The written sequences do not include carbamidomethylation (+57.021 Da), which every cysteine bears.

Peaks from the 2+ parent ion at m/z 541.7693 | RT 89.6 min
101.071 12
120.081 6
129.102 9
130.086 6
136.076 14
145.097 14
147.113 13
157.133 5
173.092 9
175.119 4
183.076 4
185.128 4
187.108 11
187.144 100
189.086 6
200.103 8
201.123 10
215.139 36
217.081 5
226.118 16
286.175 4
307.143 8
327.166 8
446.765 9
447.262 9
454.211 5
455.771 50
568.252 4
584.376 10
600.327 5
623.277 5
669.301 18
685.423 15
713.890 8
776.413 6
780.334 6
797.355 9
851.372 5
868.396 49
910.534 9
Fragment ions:
y1 147.113
y2 307.143
y3 454.211
y4 568.252
y5 669.301
y6 797.355
y7 868.396
b2 215.139
b3 286.175
y1-H2O 129.102
y1-NH3 130.086
y6-NH3 780.334
y7-NH3 851.372
a2 187.144
internal LA-CO 157.133
internal LA 185.128
internal AQ 200.103
imm. Q 101.071
imm. F 120.081
Putative peptide: TLAQTNFCK
ID confidence: very strong
Other contenders: -
Formula: C46H75N13O15S
Theoretical neutral mass: 1081.5226 Da
Error: +1.3 ppm
Share of listed intensity explained: 58%
Cleavages seen: 7 of 8
Neutral mass: 1081.524 Da
Order taken from the database: T1-L2

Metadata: The specimen is from Homo sapiens. Conditions of this sample: material: primary fallopian tube epithelial cells. Precursors were fragmented using HCD.